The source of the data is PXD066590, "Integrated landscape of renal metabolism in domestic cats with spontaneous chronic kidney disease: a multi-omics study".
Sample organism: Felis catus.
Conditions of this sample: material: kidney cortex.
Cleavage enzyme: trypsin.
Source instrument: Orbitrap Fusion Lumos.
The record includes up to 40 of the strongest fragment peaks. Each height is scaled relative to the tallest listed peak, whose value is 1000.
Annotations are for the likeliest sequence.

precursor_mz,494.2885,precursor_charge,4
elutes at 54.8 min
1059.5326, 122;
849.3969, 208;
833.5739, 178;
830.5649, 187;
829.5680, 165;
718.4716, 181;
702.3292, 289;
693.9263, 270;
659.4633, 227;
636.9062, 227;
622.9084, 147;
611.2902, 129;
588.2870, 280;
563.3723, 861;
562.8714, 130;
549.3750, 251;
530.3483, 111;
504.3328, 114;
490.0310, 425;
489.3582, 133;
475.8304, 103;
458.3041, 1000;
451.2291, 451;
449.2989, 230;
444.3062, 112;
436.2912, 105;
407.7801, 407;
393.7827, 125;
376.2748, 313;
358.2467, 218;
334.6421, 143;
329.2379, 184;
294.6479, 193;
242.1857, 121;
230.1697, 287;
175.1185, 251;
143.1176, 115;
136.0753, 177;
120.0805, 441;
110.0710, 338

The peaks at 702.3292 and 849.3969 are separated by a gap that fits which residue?
The match is phenylalanine (F): gap 147.0677, residue mass 147.0684.

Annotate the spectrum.
458.30 = b4(2+) | 563.37 = b6(2+) | 451.23 = y3 | 120.08 = immonium F | 490.03 = precursor-NH3(4+) | 407.78 = b3(2+) | 110.07 = immonium H | 702.33 = y5 | 230.17 = intact tag | 588.29 = y4 | 693.93 = b8(2+) | 175.12 = y1 | 449.30 = b4-H2O(2+) | 636.91 = b7(2+) | 358.25 = b2(2+) | 849.40 = y6 | 294.65 = y4(2+) | 1059.53 = y8

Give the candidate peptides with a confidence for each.
1. [TMT6plex]-K[TMT6plex]QVTPLFNHFER [0.99]

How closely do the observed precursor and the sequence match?
By calculation the m/z is 494.2886, which means an error of -0.2 ppm.

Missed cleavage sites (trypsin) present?
missed=1; after K1.

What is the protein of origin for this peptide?
Aminopeptidase N (ANPEP, P79171), residues 725 to 736.